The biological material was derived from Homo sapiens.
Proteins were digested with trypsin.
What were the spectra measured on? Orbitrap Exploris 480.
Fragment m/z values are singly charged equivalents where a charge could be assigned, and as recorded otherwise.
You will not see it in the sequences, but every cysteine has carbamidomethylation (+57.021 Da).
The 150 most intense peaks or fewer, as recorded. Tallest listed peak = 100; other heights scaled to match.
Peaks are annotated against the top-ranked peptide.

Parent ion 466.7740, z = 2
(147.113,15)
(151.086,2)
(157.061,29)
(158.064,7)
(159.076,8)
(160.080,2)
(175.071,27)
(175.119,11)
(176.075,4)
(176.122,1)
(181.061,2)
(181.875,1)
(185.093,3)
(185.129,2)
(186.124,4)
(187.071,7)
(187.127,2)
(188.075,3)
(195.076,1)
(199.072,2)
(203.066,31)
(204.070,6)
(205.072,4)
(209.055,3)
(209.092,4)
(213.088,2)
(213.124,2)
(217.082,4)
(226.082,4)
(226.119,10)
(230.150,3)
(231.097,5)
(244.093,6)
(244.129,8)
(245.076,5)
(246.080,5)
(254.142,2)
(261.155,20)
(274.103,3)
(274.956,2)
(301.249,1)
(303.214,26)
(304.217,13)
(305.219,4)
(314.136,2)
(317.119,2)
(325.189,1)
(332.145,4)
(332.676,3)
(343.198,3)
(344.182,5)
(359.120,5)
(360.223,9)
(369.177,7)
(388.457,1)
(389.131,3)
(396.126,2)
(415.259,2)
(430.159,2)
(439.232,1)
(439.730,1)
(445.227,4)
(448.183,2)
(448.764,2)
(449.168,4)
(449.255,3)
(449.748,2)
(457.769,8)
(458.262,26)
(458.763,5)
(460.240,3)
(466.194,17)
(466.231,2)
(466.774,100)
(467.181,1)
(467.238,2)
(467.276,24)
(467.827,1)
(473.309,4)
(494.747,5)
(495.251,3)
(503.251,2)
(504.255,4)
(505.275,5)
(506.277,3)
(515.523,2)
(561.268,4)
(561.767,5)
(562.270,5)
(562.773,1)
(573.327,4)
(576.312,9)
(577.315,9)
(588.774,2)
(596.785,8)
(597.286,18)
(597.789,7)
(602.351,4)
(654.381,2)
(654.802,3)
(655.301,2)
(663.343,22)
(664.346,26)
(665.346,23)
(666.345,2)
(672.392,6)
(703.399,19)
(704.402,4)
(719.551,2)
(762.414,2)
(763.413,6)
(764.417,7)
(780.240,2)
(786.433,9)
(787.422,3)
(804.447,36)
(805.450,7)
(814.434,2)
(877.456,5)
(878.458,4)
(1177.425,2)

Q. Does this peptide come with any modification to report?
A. Yes, specifically deamidation on N4.

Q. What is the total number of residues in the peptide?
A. It contains 8 residues.

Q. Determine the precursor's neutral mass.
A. M = (m/z − 1.00728) × 2 = 931.533 Da.

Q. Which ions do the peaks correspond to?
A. 147.113: y1 | 213.124: b2-NH3 | 230.150: b2 | 244.129: y2-NH3 | 261.155: y2 | 343.198: y6-H2O++ | 457.769: p-H2O++ | 458.262: b4 | 466.774: p++ | 467.276: p++ isotope | 654.381: b6-H2O | 672.392: b6 | 703.399: y6 | 704.402: y6 isotope | 786.433: b7 | 787.422: y7-NH3 | 804.447: y7 | 805.450: y7 isotope

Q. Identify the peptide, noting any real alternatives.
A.
1. KTLN[+0.9840]TLNK (very high, 98%)

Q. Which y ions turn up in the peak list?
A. y1, y2, y6 and y7.

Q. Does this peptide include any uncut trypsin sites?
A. Yes: after K1 (1 in all).

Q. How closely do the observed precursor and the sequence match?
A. The computed m/z is 466.7742; the error is therefore -0.4 ppm.

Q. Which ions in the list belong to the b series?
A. b2, b4, b6 and b7.